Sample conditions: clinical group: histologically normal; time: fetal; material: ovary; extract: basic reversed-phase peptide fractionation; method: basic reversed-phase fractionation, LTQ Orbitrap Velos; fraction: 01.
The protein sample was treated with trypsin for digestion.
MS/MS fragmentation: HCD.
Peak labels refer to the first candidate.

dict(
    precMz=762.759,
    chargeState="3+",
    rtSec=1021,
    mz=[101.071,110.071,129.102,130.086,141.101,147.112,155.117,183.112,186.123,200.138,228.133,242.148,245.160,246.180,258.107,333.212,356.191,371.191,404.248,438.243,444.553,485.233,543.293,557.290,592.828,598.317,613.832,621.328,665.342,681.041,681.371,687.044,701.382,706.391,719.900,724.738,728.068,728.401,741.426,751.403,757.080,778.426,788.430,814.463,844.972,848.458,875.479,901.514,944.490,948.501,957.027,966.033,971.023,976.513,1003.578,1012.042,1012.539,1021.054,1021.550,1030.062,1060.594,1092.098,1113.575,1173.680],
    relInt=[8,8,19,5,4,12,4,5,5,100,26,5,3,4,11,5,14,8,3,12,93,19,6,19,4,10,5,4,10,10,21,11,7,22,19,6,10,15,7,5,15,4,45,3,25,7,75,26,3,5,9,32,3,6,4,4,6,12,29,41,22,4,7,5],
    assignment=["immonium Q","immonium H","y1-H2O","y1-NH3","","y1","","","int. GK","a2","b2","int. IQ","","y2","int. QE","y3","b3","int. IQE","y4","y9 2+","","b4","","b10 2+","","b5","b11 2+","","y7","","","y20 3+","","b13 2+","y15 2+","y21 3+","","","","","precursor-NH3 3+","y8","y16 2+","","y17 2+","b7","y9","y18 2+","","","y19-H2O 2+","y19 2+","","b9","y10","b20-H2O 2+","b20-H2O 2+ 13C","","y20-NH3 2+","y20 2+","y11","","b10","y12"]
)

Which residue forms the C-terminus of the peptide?
It is lysine (K).

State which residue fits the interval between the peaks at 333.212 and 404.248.
For a gap of 71.036, the match is alanine (A), with residue mass 71.037.

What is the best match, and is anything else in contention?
{"NIQELIHGAHIGKPISSSASVK": 0.99}